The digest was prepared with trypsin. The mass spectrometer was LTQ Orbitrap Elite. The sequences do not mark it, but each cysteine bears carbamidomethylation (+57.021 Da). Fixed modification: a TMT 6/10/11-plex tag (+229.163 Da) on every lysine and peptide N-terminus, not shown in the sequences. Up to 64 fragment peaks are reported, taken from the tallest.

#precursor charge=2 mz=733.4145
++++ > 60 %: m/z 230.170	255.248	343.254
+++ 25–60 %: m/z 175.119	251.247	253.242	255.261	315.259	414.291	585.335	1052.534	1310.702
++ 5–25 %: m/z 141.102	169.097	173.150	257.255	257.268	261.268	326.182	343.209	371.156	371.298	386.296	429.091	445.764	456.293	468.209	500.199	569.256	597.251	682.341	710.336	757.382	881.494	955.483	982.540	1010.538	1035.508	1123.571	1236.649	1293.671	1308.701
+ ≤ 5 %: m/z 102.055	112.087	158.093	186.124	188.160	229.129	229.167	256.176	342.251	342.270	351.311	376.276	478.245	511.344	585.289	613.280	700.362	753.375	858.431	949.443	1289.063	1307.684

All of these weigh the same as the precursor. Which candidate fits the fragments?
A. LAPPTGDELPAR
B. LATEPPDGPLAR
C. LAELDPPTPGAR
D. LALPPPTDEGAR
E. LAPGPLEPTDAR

A, LAPPTGDELPAR. Counting the matched b and y ions gives 16 for A, 7 for B, 5 for C, 5 for D and 8 for E.

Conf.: 99%
Fragment ions: 102.055 immonium E, 112.087 immonium R-NH3, 141.102 int(AP-CO), 158.093 y_1-NH3, 169.097 int(AP), 175.119 y_1, 229.129 y_2-NH3, 230.170 tag ion, 315.259 a_1, 326.182 y_3-NH3, 343.209 y_3, 343.254 b_1, 371.156 int(PTGD), 386.296 a_2, 414.291 b_2, 456.293 y_4, 468.209 int(PPTGD), 478.245 y_9++, 500.199 int(PTGDE), 511.344 b_3, 585.335 y_5, 597.251 int(PPTGDE), 613.280 int(PTGDEL), 700.362 y_6, 757.382 y_7, 858.431 y_8, 881.494 b_7, 955.483 y_9, 982.540 a_8, 1010.538 b_8, 1035.508 y_10-NH3, 1052.534 y_10, 1123.571 y_11